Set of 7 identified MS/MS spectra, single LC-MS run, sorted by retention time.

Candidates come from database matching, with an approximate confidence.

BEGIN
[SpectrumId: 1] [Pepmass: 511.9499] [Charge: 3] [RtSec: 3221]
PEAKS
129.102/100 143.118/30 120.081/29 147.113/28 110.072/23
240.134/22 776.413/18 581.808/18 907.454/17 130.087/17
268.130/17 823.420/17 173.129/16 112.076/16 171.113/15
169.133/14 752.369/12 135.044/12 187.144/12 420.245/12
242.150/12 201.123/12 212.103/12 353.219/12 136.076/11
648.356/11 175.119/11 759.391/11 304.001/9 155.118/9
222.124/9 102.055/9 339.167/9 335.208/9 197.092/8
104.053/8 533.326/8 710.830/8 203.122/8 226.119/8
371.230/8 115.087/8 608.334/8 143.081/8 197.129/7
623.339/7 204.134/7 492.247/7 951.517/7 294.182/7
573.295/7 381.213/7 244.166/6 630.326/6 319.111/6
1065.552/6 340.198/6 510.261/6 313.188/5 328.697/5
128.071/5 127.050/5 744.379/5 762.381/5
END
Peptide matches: {"EKLPNKAELESFK with an M+1 precursor": "almost certain"}
Fragment matches: 147.113 y_1; 294.182 y_2; 381.213 y_3; 510.261 y_4; 623.339 y_5; 752.369 y_6; 823.420 y_7; 951.517 y_8; 1065.552 y_9; 581.808 y_10++; 371.230 b_3; 129.102 y_1-H2O; 130.087 y_1-NH3; 492.247 y_4-H2O; 573.295 y_10-NH3++; 240.134 b_2-H2O; 353.219 b_3-H2O; 102.055 a_1; 340.198 internal PNK; 120.081 imm F

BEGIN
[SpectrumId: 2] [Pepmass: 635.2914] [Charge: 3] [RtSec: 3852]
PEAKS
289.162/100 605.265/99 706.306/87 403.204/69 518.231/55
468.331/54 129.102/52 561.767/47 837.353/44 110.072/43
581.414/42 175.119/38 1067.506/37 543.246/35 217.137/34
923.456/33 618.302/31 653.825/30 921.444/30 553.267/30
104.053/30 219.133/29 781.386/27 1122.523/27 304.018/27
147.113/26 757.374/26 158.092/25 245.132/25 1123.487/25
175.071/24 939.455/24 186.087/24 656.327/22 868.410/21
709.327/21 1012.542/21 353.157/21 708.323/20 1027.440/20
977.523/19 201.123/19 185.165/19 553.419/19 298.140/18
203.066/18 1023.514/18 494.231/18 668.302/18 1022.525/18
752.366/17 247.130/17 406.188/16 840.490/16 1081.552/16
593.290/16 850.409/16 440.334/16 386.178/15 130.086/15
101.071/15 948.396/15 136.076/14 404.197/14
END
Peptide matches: {"DSITNHLSAQMTSN[+0.9840]NNR": "highly likely", "DSITNHLSAQMTSNN[+0.9840]NR": "less likely"}
The site of the modification is ambiguous.
Fragment matches for the leading candidate: 175.119 y_1; 289.162 y_2; 403.204 y_3; 518.231 y_4; 605.265 y_5; 706.306 y_6; 837.353 y_7; 1123.487 y_10; 203.066 b_2; 668.302 b_6; 781.386 b_7; 868.410 b_8; 939.455 b_9; 1067.506 b_10; 158.092 y_1-NH3; 386.178 y_3-NH3; 948.396 y_8-NH3; 298.140 b_3-H2O; 850.409 b_8-H2O; 921.444 b_9-H2O; 175.071 a_2; 201.123 internal SI; 353.157 internal TNH; 101.071 imm Q; 104.053 imm M; 110.072 imm H

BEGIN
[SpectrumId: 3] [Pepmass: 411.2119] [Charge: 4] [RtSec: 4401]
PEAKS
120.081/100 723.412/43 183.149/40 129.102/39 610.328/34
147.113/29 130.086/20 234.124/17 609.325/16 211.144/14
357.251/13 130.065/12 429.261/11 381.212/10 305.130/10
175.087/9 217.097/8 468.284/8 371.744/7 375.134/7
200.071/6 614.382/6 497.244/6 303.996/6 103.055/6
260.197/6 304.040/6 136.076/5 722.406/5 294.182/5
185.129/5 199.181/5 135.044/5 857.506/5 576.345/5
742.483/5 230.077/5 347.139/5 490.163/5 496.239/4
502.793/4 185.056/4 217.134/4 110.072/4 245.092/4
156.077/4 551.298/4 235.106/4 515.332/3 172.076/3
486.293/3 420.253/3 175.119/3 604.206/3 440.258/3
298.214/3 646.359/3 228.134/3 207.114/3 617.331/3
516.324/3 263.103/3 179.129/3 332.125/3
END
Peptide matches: {"NFFDNFN[+0.9840]KKEPIK": "almost certain"}
Fragment matches: 147.113 y_1; 260.197 y_2; 357.251 y_3; 179.129 y_3++; 486.293 y_4; 614.382 y_5; 742.483 y_6; 371.744 y_6++; 857.506 y_7; 429.261 y_7++; 502.793 y_8++; 617.331 y_10++; 129.102 y_1-H2O; 130.086 y_1-NH3; 468.284 y_4-H2O; 420.253 y_7-H2O++; 551.298 y_9-NH3++; 245.092 b_2-NH3; 234.124 a_2; 120.081 imm F

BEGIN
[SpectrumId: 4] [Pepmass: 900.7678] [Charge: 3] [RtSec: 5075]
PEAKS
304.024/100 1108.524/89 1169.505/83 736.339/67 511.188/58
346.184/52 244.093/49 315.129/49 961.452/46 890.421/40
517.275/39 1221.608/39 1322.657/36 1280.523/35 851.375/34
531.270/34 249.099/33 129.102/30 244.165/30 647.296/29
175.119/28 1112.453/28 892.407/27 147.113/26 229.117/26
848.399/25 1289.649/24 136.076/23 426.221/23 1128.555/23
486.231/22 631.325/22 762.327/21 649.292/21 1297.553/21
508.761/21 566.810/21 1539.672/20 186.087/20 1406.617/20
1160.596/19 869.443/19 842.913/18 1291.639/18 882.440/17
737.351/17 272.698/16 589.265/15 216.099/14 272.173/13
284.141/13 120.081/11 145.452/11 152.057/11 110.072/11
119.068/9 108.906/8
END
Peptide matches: {"VDRDYKGQVVELQGNFDFQDGNR with an M+1 precursor": "almost certain"}
Fragment matches: 175.119 y_1; 346.184 y_3; 589.265 y_5; 736.339 y_6; 851.375 y_7; 1169.505 y_10; 1297.553 y_11; 1539.672 y_13; 486.231 b_4; 649.292 b_5; 531.270 b_9++; 1160.596 b_10; 1289.649 b_11; 1280.523 y_11-NH3; 842.913 b_15-NH3++; 120.081 imm F; 136.076 imm Y

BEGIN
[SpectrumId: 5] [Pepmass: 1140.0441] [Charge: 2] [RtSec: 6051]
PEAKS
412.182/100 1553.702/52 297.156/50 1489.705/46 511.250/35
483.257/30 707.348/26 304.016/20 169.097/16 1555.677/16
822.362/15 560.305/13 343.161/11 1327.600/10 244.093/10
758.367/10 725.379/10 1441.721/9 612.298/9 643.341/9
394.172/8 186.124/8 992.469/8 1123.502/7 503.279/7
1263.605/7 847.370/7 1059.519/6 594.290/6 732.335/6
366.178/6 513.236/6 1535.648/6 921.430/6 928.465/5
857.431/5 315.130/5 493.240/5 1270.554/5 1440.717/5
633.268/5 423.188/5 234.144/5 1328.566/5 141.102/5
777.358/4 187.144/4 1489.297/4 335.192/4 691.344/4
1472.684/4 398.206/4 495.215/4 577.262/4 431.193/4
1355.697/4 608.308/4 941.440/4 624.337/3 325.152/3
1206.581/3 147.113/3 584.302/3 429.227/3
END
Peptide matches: {"ITPAQDVPEGFMAVDM[+15.9949]GPATSK with an M+1 precursor": "almost certain"}
Fragment matches: 147.113 y_1; 234.144 y_2; 335.192 y_3; 503.279 y_5; 560.305 y_6; 707.348 y_7; 822.362 y_8; 921.430 y_9; 992.469 y_10; 1123.502 y_11; 1327.600 y_13; 1553.702 y_15; 777.358 y_15++; 725.379 b_7; 643.341 y_7-CH4SO; 758.367 y_8-CH4SO; 857.431 y_9-CH4SO; 1206.581 y_12-CH4SO; 1263.605 y_13-CH4SO; 1489.705 y_15-CH4SO; 608.308 b_6-H2O; 187.144 a_2; 297.156 internal PAQ; 315.130 internal AQD; 343.161 internal QDV; 398.206 internal TPAQ; 412.182 internal PAQD; 431.193 internal PEGF; 511.250 internal PAQDV; 633.268 internal PEGFMA

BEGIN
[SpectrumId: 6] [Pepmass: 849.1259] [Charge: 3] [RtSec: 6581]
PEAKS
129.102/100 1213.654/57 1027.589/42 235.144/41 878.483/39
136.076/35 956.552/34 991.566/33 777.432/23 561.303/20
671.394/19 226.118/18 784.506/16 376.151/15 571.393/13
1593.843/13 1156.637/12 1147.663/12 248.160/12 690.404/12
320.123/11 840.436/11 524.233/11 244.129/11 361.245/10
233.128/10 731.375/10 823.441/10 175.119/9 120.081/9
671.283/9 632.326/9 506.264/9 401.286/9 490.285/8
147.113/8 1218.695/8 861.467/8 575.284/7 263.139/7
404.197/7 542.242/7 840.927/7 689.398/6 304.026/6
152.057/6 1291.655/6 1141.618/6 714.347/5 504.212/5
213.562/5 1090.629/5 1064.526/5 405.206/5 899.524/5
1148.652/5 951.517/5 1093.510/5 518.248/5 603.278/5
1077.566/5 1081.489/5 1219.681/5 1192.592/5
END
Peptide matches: {"YVKDFGIKPYDAGVLTSSLELTK with an M+1 precursor": "almost certain"}
Fragment matches: 147.113 y_1; 248.160 y_2; 361.245 y_3; 490.285 y_4; 690.404 y_6; 777.432 y_7; 878.483 y_8; 991.566 y_9; 1090.629 y_10; 1147.663 y_11; 1218.695 y_12; 1593.843 y_15; 861.467 y_16++; 1077.566 y_20++; 1141.618 y_21++; 263.139 b_2; 506.264 b_4; 823.441 b_7; 951.517 b_8; 129.102 y_1-H2O; 235.144 a_2; 320.123 internal DFG; 376.151 internal PYD; 504.212 internal PYDAG; 603.278 internal PYDAGV; 120.081 imm F; 136.076 imm Y

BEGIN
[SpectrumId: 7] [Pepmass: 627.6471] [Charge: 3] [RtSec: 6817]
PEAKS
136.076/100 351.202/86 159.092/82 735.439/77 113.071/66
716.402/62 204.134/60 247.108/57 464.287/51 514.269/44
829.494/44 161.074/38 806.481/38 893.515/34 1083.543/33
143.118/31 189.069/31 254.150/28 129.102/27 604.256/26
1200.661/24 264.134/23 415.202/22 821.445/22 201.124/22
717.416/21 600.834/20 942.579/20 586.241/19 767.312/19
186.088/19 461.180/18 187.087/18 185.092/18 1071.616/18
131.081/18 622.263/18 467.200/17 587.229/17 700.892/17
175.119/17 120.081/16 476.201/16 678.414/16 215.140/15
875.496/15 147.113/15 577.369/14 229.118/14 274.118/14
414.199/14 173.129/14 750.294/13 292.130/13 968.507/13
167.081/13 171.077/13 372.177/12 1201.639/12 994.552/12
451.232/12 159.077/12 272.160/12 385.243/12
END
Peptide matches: {"QYWGSYTTSAGTILFGK with an M+1 precursor": "almost certain"}
Fragment matches: 147.113 y_1; 204.134 y_2; 351.202 y_3; 464.287 y_4; 577.369 y_5; 678.414 y_6; 735.439 y_7; 806.481 y_8; 893.515 y_9; 994.552 y_10; 292.130 b_2; 622.263 b_5; 129.102 y_1-H2O; 875.496 y_9-H2O; 274.118 b_2-H2O; 461.180 b_3-NH3; 604.256 b_5-H2O; 767.312 b_6-H2O; 264.134 a_2; 131.081 internal SA-CO; 159.077 internal SA; 215.140 internal TI; 254.150 internal GTI-H2O; 272.160 internal GTI; 385.243 internal GTIL; 120.081 imm F; 136.076 imm Y; 159.092 imm W

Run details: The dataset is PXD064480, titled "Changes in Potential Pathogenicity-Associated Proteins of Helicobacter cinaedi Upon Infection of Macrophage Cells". The sample was taken from Helicobacter cinaedi CCUG 18818 = ATCC BAA-847. The sample: strain: ATCC BAA-847. Enzyme used for proteolysis: trypsin. Measurements were performed with Q Exactive HF as the instrument.